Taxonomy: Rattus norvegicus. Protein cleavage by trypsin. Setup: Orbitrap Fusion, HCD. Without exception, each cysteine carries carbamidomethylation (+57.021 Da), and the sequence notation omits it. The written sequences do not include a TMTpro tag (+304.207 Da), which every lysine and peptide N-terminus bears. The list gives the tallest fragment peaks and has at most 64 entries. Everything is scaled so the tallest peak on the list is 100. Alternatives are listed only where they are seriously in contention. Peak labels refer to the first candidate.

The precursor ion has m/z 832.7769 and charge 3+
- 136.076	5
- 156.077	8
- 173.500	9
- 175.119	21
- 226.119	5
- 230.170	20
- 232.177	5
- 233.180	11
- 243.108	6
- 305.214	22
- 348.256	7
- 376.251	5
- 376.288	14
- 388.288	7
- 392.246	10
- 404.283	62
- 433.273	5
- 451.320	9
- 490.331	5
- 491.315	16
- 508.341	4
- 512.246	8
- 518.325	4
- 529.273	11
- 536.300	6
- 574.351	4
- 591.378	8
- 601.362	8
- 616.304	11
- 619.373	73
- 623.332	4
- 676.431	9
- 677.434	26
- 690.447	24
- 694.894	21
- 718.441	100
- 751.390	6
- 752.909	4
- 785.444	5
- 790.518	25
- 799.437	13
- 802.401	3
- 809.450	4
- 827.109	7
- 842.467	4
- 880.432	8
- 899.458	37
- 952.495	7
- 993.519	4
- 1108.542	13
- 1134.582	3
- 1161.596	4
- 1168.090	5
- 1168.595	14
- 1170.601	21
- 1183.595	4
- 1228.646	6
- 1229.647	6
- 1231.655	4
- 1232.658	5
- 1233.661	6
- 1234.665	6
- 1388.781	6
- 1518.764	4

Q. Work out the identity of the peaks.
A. y1 +R 175.119; y4 +PQE 529.273; y5 +S 616.304; y7 +SV 802.401; y8 +P 899.458; y10 +GK 1388.781; y10++ 694.894; b1 +S 392.246; b3 +GS 536.300; b4 +S 623.332; b5 +Q 751.390; b6 +E 880.432; b7 +L 993.519; b8 +D 1108.542; b10++ +GK 799.437; b17++ 1161.596; y4-NH3 512.246; parent-NH3+++ 827.109; internal LDGK 718.441; cleaved tag 305.214

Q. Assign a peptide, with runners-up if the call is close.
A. SGSSQELDGKPSVSPQER (very strong)

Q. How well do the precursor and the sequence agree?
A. The calculated m/z comes out at 832.7777, for an error of -1.0 ppm.

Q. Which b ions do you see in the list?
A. b1, b3, b4, b5, b6, b7, b8, b10 and b17.

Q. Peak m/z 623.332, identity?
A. At m/z 623.332 the ion is b4, which denotes the first 4 residues (SGSS), charge 1+.